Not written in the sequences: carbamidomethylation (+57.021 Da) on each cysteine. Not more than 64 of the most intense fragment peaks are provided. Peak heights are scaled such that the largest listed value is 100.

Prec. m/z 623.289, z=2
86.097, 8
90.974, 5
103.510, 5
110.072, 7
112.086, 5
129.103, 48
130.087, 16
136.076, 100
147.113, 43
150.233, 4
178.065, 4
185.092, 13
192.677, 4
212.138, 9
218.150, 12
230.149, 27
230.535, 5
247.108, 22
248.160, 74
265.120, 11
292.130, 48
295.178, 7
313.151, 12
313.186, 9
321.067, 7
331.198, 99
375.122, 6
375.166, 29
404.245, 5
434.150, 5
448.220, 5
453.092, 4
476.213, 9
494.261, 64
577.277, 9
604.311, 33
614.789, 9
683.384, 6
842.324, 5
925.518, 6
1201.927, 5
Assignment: CCLEHAASVAK
Confidence in the match: very likely
Chemical formula: C50H84N16O17S2
Calculated mass: 1244.5642 Da
Intensity explained: 21%
Backbone bonds with an ion: 6 of 10
Precursor neutral mass: 1244.563 Da
Residues the ladder does not order: H5-A7, S8-V9
Peak identities: imm. L/I (86.097), imm. H (110.072), y1-H2O (129.103), y1-NH3 (130.087), y1 (147.113), y2 (218.150), b2 (321.067), y4 (404.245), b3 (434.150), y7 (683.384), b7 (842.324), y9 (925.518)

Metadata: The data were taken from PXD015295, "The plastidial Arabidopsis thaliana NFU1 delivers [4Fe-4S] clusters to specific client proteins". The sample material stems from Arabidopsis thaliana. Conditions of this sample: material: seedlings; time: 14 days; extract: anti-GFP co-immunoprecipitate. Digestion: trypsin. For these measurements the instrument was Q Exactive. Processing: isotope clusters collapsed and converted to charge 1; other peaks left as measured.